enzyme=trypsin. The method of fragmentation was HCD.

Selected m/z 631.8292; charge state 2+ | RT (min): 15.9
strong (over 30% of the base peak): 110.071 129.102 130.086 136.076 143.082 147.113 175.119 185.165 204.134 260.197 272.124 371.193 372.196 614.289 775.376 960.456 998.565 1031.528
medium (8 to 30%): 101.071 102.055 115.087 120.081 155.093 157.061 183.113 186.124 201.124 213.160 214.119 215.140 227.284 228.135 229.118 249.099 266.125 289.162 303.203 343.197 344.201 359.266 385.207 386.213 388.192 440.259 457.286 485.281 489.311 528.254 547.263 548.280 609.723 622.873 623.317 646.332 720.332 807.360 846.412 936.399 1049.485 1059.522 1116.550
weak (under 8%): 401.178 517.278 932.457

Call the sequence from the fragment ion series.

A precursor at m/z 631.8292 with charge 2+ means a neutral mass of 1261.644 Da.

y ions, from the C-terminus, starting at water plus a proton (19.018):
y1 147.113: +128.095 = K
y2 204.134: +57.021 = G
y3 303.203: +99.069 = V
MH+ minus the last y ion: 959.45 = residues left unassigned

b ladder, starting at 1.007 for a proton, read from the N-terminus:
b ion 547.263: +546.256 = residues left unassigned
b ion 646.332: +99.069 = V
b ion 775.376: +129.044 = E
b ion 846.412: +71.036 = A
b ion 960.456: +114.044 = N
b ion 1059.522: +99.066 = V
b ion 1116.550: +57.028 = G
What is left from the last b ion to MH+ less water: 128.09 = K

Putting the steps together: [546.256]VEANVGK. This is not a full sequence.

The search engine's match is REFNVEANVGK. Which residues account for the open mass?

The gap of 546.256 is REFN, calculated 546.255.
The whole peptide comes to 1261.641 Da, against 1261.644 measured.

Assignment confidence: confident
Fragment matches: 102.055 is imm(E), 120.081 is imm(F), 129.102 is y1-H2O, 130.086 is y1-NH3, 147.113 is y1, 186.124 is y2-H2O, 204.134 is y2, 303.203 is y3, 388.192 is b6²⁺, 547.263 is b4, 623.317 is parent-NH3²⁺, 646.332 is b5, 775.376 is b6, 846.412 is b7, 932.457 is a8, 960.456 is b8, 1031.528 is a9, 1059.522 is b9, 1116.550 is b10